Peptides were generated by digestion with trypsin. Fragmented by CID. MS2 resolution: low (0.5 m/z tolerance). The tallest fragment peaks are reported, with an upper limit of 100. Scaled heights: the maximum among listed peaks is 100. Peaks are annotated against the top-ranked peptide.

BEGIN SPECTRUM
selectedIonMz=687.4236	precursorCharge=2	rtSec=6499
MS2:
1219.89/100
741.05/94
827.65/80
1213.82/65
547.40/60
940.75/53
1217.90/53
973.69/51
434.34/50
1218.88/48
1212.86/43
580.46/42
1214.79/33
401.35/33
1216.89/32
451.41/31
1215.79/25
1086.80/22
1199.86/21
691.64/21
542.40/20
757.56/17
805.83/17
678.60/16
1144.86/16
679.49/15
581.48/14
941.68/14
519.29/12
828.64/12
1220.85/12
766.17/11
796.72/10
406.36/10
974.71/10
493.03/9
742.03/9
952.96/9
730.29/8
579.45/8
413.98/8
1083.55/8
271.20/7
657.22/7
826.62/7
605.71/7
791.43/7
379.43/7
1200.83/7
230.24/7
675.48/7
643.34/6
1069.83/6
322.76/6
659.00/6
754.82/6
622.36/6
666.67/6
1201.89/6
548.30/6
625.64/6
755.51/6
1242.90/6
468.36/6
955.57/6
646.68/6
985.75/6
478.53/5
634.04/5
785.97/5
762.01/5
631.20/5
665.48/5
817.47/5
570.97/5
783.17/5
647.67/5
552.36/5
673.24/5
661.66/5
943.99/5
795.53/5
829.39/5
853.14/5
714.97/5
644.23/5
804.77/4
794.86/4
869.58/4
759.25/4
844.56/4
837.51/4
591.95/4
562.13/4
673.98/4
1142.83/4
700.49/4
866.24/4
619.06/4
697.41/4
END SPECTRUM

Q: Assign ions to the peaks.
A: y3 at 401.35 | y7 at 827.65 | y8 at 940.75 | b1 at 434.34 | b2 at 547.40 | b4 at 757.56 | b5 at 844.56 | b6 at 973.69 | b7 at 1086.80 | b8 at 1199.86 | b5-H2O at 826.62 | b6-H2O at 955.57 | a1 at 406.36 | precursor-H2O++ at 678.60 | b2 13C at 548.30 | y7 13C at 828.64 | y8 13C at 941.68 | b6 13C at 974.71 | b8 13C at 1200.83

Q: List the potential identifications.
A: [+304.2071]-EIPLSEILR
Confidence: 0.99

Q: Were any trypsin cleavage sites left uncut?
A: None.